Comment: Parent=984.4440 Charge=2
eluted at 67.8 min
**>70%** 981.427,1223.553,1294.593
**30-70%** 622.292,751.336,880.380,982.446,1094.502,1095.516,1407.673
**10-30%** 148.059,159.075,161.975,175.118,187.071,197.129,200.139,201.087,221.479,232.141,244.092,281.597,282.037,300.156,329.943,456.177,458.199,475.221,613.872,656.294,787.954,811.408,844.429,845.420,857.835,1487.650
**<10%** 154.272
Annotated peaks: 175.12 y1, 232.14 y2, 475.22 y4, 622.29 y5, 751.34 y6, 880.38 y7, 981.43 y8, 1094.50 y9, 1223.55 y10, 1294.59 y11, 1407.67 y12, 458.20 y4-NH3, 656.29 b7-H2O, 159.08 int(TG), 187.07 int(GE), 201.09 int(AE), 244.09 int(NE), 300.16 int(GEL)
Candidate sequences:
1) STGEGELAELTEEFNEGR: confident
Matched intensity: 64% | Bond coverage: 11 of 17 | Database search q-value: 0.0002 | From protein: Drebrin-like protein (MMYC01_202805, A0A175W8Z3) | Position in protein: 63-80 | Observed mass: 1966.873 Da | Specificity: one end was not made by the enzyme

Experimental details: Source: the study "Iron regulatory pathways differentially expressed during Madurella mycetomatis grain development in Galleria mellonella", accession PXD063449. Sample from Madurella mycetomatis. The sample: strain: MM55; material: mycelia; treatment: iron limitation; time: 7 days; medium: iron-deplete yeast nitrogen base with glucose and glutamine, pH 6.5; extract: SDS lysate, FASP tryptic digest. The enzyme used for digestion was trypsin. The instrument in this experiment was Q Exactive; ions were fragmented by HCD.